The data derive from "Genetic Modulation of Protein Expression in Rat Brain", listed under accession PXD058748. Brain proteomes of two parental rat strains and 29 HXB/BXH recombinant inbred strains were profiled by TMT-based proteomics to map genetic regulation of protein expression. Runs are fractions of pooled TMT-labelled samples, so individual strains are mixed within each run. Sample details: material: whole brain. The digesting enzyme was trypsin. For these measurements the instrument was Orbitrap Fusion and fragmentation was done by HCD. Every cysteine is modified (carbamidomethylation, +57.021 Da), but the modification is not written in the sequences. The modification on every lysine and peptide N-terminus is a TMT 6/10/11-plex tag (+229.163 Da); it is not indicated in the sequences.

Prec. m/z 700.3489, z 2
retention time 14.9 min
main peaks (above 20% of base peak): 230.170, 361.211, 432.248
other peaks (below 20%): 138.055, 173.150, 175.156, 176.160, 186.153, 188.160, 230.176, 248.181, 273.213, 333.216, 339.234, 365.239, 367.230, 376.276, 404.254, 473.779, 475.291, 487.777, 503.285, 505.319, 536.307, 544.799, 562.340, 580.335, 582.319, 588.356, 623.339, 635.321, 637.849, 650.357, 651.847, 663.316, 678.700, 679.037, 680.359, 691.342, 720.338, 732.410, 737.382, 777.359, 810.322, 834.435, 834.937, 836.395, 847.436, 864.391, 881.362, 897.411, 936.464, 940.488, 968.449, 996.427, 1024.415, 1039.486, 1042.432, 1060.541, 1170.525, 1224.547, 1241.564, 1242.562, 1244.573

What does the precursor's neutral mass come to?
From (m/z − 1.00728) × 2 we get 1398.683 Da.

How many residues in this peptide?
The peptide is 9 residues long.

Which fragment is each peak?
y1 +K at 376.28, y2 +C at 536.31, y3 +S at 623.34, y4 +G at 680.36, y5 +G at 737.38, y6 +C at 897.41, y7 +A at 968.45, y8 +A at 1039.49, b1 +M at 361.21, b2 +A at 432.25, b3 +A at 503.29, b4 +C at 663.32, b5 +G at 720.34, b6 +G at 777.36, b7 +S at 864.39, b8 +C at 1024.42, a1 at 333.22, a2 at 404.25, a3 at 475.29, a4 at 635.32, a7 at 836.40, a8 at 996.43, prec-H2O++ at 691.34, intact tag at 230.17

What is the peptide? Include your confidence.
MAACGGSCK
Match probability: 0.99
Not ruled out: none in contention